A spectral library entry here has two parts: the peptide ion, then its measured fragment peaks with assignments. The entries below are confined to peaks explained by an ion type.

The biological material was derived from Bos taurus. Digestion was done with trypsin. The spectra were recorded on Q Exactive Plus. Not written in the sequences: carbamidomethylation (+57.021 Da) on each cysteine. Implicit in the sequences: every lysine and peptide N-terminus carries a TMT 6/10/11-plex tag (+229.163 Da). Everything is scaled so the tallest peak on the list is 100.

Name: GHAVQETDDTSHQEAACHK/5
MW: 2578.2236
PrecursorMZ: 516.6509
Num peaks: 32
101.071 18 imm Q
102.055 8 imm E
110.071 100 imm H
133.043 14 imm C(cam)
212.628 49 b2^2+
225.098 10 internal-SH
230.112 6 internal-QE-CO
230.170 44 whole tag
240.098 8 internal-QE-H2O
248.148 35 b3^2+
257.170 20 y2^2+
258.109 6 internal-QE
287.191 16 b1
297.681 9 b4^2+
298.096 5 internal-CH
337.187 10 y3^2+
361.710 14 b5^2+
376.275 57 y1
396.254 15 a2
403.871 6 y8^3+
408.223 10 y5^2+
424.250 69 b2
426.231 5 b6^2+
467.291 10 a3
495.287 58 b3
513.337 26 y2
527.770 7 y7-H2O^2+
528.259 10 y7-NH3^2+
594.354 15 b4
648.818 8 y9^2+
673.368 11 y3
744.395 7 y4
Estimated confidence: 0.99

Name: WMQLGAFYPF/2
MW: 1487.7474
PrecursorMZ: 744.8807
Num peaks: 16
101.071 6 imm Q
120.081 83 imm F
136.075 61 imm Y
230.170 30 whole tag
263.138 100 y2
388.251 5 a1
416.247 13 b1
426.200 6 y3
547.288 14 b2
647.344 5 a3
760.432 6 a4
788.428 18 b4
845.450 31 b5
888.492 14 a6
916.490 44 b6
1063.567 24 b7
Estimated confidence: 0.99